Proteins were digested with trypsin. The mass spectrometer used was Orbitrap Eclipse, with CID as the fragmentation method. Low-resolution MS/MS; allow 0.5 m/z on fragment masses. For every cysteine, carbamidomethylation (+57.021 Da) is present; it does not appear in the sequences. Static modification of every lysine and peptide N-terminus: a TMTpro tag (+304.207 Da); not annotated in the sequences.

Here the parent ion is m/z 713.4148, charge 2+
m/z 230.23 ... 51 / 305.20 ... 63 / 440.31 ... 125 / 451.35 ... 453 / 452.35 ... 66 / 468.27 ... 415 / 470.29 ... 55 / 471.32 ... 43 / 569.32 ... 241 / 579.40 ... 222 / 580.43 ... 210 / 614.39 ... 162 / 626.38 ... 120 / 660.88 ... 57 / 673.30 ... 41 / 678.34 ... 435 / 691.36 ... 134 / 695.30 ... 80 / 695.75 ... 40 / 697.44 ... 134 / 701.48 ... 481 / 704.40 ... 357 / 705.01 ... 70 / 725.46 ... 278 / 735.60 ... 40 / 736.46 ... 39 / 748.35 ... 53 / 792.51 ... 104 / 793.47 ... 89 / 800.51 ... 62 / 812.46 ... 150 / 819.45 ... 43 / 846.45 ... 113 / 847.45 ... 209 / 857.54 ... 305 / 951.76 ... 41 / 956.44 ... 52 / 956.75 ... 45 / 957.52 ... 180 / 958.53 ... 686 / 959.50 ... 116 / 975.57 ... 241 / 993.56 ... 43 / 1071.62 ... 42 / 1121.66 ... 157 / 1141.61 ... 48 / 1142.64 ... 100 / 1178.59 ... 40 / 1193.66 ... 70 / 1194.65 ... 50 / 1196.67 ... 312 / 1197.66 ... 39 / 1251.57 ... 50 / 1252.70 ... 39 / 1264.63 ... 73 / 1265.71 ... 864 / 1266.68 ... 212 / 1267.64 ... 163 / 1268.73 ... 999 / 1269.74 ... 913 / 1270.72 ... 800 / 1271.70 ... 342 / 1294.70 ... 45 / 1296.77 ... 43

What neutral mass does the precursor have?
1424.815 Da, i.e. (m/z − 1.00728) × 2.

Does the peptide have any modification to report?
No, none to report.

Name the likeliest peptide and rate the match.
YTGVSYK (confidence 0.99)

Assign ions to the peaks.
958.53 = y6, 701.48 = y3, 451.35 = y1, 468.27 = b1, 704.40 = parent-H2O(2+), 857.54 = y5, 725.46 = b4, 975.57 = b6, 569.32 = b2, 957.52 = b6-H2O, 614.39 = y2, 812.46 = b5, 697.44 = a4, 440.31 = a1, 626.38 = b3, 959.50 = y6 13C, 452.35 = y1 13C, 800.51 = y4

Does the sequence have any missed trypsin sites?
The peptide contains none.